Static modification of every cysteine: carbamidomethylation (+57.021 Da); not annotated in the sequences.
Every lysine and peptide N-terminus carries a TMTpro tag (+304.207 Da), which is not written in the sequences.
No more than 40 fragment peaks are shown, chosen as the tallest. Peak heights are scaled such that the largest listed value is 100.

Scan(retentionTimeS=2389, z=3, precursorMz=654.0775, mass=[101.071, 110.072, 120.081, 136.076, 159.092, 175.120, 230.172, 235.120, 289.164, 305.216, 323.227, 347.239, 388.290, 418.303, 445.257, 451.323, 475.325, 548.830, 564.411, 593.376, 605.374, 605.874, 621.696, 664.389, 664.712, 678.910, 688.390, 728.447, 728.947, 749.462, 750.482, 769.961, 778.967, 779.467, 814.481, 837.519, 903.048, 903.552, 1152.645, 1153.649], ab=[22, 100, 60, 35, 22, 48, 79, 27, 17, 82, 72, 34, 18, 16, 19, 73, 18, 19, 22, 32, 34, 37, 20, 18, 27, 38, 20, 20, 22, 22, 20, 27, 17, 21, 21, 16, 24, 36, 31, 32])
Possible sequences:
1. KGESLSWLK: 90%
Precursor mass error: +6.7 ppm | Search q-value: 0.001 | From protein: Nesprin-1 (Syne1, Q6ZWR6) | Residues: 1177-1185 | Organism: Mus musculus | Observed mass: 1959.211 Da
Assigned peaks:
ion	m/z
imm(W)	159.092
tag ion	305.216
y1	451.323
y2	564.411
b6++	605.874
y3	750.482
y4	837.519

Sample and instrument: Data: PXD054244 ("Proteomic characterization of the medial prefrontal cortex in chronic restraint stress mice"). The sample was taken from Mus musculus. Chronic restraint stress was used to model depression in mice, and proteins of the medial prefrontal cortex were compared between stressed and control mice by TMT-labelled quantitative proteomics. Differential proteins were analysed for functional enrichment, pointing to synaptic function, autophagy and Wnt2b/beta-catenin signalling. Conditions of this sample: material: medial prefrontal cortex. Protein cleavage by trypsin. Which instrument? Orbitrap Fusion Lumos.